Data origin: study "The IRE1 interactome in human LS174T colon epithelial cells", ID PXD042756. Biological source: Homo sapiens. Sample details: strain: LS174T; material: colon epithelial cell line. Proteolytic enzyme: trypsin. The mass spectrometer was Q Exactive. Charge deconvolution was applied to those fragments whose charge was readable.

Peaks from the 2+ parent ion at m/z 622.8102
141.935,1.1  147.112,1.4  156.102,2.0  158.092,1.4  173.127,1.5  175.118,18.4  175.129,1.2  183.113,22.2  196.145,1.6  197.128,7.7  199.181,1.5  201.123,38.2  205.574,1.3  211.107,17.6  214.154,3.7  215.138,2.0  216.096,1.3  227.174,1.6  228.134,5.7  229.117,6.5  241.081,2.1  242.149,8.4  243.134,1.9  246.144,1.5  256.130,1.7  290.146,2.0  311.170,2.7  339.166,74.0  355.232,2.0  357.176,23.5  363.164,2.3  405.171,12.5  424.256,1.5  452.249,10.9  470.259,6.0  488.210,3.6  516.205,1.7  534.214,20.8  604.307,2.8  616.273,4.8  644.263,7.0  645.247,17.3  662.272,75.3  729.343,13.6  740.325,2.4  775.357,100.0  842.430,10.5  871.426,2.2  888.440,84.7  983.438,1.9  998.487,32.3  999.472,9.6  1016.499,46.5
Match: EVQLLQES(+27.99)DR
Confidence: fairly confident, 90%
Formula: C51H85N15O21
Monoisotopic mass: 1243.6044 Da
Error: +1.1 ppm
Intensity explained: 86%
Backbone bonds with an ion: 8 of 9
From protein: Serine/threonine-protein kinase/endoribonuclease IRE2 (ERN2, Q76MJ5)
Precursor neutral mass: 1243.606 Da
Residues the ladder does not order: E1-V2
Fragment annotation: y6 (775.357) | y7 (888.440) | y5 (662.272) | b3-H2O (339.166) | y8 (1016.499) | a2 (201.123) | y8-H2O (998.487) | b3 (357.176) | y4 (534.214) | y1 (175.118) | b2-H2O (211.107) | y5-NH3 (645.247) | y3 (405.171) | b4-H2O (452.249) | y8-NH3 (999.472) | int. QL (242.149) | y5-H2O (644.263) | b2 (229.117) | b4 (470.259) | int. VQ (228.134) | int. QL-CO (214.154) | y2 (290.146) | int. QLL (355.232) | y4-H2O (516.205) | int. LL (227.174) | int. LL-CO (199.181) | y1-NH3 (158.092)